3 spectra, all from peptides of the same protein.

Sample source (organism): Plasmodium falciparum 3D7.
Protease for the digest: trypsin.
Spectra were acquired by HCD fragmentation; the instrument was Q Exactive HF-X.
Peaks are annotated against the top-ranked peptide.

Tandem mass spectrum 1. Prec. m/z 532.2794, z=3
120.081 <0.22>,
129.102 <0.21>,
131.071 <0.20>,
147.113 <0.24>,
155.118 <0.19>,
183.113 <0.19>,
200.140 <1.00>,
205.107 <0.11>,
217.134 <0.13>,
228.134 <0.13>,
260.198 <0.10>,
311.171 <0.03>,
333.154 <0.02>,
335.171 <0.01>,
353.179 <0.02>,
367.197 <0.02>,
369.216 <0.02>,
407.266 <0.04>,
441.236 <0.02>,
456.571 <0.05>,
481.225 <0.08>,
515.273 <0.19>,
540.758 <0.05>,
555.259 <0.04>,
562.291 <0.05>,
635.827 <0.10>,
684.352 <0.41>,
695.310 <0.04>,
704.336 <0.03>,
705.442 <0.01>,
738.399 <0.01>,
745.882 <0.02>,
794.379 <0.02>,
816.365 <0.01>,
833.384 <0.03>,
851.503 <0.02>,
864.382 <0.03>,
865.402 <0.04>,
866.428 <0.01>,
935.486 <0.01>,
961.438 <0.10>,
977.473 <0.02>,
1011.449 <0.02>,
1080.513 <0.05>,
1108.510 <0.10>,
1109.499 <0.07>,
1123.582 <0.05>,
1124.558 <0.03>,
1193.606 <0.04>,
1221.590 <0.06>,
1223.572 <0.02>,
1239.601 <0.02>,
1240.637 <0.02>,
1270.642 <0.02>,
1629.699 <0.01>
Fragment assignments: 120.081 imm. F; 129.102 y1-H2O; 147.113 y1; 200.140 a2; 228.134 b2; 260.198 y2; 407.266 y3; 456.571 y11+++; 562.291 y9++; 635.827 y10++; 684.352 y11++; 704.336 int(PFSTRD); 1123.582 y9; 1270.642 y10
First choice: NIPFSTRDEQFLK (confidence 0.99)

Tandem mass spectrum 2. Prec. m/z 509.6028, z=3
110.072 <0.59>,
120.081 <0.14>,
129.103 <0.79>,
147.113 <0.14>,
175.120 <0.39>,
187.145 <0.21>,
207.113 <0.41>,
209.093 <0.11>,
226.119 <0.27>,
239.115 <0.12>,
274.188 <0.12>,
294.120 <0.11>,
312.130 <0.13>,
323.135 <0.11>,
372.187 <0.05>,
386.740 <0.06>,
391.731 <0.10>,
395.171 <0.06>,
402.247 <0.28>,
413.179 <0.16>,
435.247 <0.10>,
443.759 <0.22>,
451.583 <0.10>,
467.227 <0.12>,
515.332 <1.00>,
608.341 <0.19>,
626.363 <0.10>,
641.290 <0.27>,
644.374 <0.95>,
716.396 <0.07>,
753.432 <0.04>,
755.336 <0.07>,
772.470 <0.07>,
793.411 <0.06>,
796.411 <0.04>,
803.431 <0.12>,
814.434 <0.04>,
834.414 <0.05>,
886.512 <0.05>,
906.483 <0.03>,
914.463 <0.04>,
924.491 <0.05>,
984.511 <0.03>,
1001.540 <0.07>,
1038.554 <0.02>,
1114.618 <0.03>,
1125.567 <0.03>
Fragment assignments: 110.072 imm. H; 175.120 y1; 239.115 int(HT); 274.188 y2; 294.120 b3-H2O; 312.130 b3; 372.187 int(NKE); 386.740 y6++; 395.171 b4-H2O; 402.247 y3; 413.179 b4; 435.247 y7-NH3++; 443.759 y7++; 451.583 y11+++; 467.227 int(HTLD); 515.332 y4; 608.341 y10++; 626.363 y5-H2O; 641.290 b6; 644.374 y5; 755.336 b7; 772.470 y6; 886.512 y7; 984.511 y8-NH3; 1001.540 y8; 1114.618 y9; 1125.567 b10
First choice: SSHTLDNKELQVR (confidence 0.99)

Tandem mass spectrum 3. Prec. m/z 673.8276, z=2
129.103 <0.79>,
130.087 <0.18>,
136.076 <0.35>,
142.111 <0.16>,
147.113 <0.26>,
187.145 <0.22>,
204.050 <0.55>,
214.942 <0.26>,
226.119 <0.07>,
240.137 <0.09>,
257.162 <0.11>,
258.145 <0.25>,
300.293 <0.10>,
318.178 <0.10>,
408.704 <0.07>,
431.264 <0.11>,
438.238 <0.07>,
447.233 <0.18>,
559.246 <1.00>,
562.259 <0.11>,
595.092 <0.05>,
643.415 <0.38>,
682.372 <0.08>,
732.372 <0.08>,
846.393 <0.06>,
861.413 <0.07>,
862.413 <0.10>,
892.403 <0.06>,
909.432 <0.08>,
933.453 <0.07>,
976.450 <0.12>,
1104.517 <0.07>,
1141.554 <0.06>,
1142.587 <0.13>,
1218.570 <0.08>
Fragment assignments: 129.103 y1-H2O; 130.087 y1-NH3; 136.076 imm. Y; 147.113 y1; 226.119 b2-NH3; 257.162 y2-H2O; 258.145 y2-NH3; 438.238 y3; 862.413 y6; 892.403 b7-NH3; 909.432 b7; 976.450 y7; 1104.517 y8; 1218.570 y9
First choice: KNQNFNYYQK (confidence 0.99)

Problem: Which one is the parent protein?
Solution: RNA-binding protein musashi, putative (PF3D7_0916700, Q8I2Y5).

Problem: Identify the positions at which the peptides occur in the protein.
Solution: NIPFSTRDEQFLK (147-159), SSHTLDNKELQVR (200-212), KNQNFNYYQK (315-324).

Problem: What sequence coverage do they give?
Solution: That is 36 of 388 residues, so 9%.